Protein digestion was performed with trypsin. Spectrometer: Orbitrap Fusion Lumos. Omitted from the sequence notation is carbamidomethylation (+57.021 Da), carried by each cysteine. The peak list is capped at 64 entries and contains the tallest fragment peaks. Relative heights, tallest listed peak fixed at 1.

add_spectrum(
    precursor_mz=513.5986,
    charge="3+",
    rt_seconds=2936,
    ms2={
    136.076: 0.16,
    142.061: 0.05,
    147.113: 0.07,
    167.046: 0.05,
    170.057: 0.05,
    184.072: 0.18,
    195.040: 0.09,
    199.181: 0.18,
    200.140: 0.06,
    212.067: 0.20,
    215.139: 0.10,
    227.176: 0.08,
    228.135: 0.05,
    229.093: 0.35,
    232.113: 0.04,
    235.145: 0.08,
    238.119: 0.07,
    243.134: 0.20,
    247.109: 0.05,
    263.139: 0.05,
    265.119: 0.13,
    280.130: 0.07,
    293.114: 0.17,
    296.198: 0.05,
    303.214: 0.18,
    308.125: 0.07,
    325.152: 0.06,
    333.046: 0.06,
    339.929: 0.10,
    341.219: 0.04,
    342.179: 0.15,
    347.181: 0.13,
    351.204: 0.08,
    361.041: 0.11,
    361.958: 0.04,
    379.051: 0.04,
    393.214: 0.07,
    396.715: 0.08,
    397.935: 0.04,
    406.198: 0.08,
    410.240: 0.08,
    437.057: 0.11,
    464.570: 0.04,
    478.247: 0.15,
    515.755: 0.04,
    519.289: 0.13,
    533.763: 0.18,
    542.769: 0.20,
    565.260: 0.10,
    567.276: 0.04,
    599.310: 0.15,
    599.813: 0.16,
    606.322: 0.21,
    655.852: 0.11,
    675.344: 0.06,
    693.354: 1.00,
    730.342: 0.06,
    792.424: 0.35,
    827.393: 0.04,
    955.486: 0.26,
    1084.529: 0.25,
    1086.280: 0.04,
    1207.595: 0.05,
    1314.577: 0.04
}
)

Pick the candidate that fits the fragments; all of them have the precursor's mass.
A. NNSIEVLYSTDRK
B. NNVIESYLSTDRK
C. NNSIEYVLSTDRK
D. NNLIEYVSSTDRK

Choice D (NNLIEYVSSTDRK).

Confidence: confident, 99%
Peaks accounted for:
| m/z | ion |
|---|---|
| 136.076 | imm. Y |
| 147.113 | y1 |
| 199.181 | internal LI-CO |
| 200.140 | internal NL-CO |
| 212.067 | b2-NH3 |
| 215.139 | internal IE-CO |
| 227.176 | internal LI |
| 228.135 | internal NL |
| 229.093 | b2 |
| 235.145 | internal YV-CO |
| 243.134 | internal IE |
| 263.139 | internal YV |
| 265.119 | internal EY-CO |
| 293.114 | internal EY |
| 303.214 | y2 |
| 325.152 | b3-NH3 |
| 341.219 | internal NLI |
| 342.179 | b3 |
| 347.181 | y6^2 |
| 396.715 | y7^2 |
| 406.198 | internal IEY |
| 478.247 | y8^2 |
| 519.289 | y4 |
| 533.763 | y9-H2O^2 |
| 542.769 | y9^2 |
| 567.276 | b5-NH3 |
| 599.310 | y10^2 |
| 599.813 | y10^2 13C |
| 606.322 | y5 |
| 655.852 | y11^2 |
| 675.344 | y6-H2O |
| 693.354 | y6 |
| 730.342 | b6-NH3 |
| 792.424 | y7 |
| 955.486 | y8 |
| 1084.529 | y9 |